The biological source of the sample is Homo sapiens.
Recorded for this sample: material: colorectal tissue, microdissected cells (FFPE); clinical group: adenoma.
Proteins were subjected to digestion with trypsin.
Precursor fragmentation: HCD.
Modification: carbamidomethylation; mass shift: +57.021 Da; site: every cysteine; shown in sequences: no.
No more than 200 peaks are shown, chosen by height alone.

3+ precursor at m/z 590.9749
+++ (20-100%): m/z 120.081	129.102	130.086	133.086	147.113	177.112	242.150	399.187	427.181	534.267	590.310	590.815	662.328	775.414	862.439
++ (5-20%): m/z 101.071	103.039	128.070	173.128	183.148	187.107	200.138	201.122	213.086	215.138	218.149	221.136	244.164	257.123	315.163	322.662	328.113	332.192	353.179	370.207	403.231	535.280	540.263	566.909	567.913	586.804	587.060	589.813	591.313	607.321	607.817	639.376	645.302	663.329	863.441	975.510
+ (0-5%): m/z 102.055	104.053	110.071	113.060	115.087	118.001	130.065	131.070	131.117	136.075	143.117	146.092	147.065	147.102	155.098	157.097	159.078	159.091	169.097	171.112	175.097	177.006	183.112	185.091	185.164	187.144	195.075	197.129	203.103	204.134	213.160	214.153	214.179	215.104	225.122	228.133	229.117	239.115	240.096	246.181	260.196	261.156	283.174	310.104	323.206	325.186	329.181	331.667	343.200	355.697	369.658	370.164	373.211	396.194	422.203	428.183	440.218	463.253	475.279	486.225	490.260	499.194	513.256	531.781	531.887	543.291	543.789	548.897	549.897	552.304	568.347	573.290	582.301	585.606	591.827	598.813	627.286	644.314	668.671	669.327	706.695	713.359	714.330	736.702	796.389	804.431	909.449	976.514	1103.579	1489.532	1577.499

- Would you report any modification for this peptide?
  Yes, specifically cyclisation to pyroglutamate on the N-terminus.

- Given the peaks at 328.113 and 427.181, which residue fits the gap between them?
  Between the peaks lies a gap of 99.068, matching valine (V), for which the residue mass is 99.068.

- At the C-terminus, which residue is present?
  Lysine (K).

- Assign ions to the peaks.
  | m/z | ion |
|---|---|
| 147.113 | y1 |
| 218.149 | y2 |
| 332.192 | y3 |
| 403.231 | y4 |
| 534.267 | y5 |
| 662.328 | y6 |
| 331.667 | y6++ |
| 775.414 | y7 |
| 862.439 | y8 |
| 975.510 | y9 |
| 1103.579 | y10 |
| 552.304 | y10++ |
| 213.086 | b2 |
| 328.113 | b3 |
| 427.181 | b4 |
| 540.263 | b5 |
| 796.389 | b7 |
| 909.449 | b8 |
| 129.102 | y1-H2O |
| 130.086 | y1-NH3 |
| 200.138 | y2-H2O |
| 201.122 | y2-NH3 |
| 315.163 | y3-NH3 |
| 645.302 | y6-NH3 |
| 543.291 | y10-H2O++ |
| 543.789 | y10-NH3++ |
| 607.321 | y11-H2O++ |
| 195.075 | b2-H2O |
| 310.104 | b3-H2O |
| 185.091 | a2 |
| 399.187 | a4 |
| 257.123 | int(ANA) |
| 329.181 | int(QLS) |
| 370.207 | int(LQQ) |
| 101.071 | imm Q |
| 104.053 | imm M |
| 428.183 | b4 iso1 |
| 607.817 | y11-H2O++ iso1 |
| 663.329 | y6 iso1 |
| 863.441 | y8 iso1 |
| 976.514 | y9 iso1 |

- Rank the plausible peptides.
  1. [-17.0265]-QTDVLQQLSIQMANAK (99%)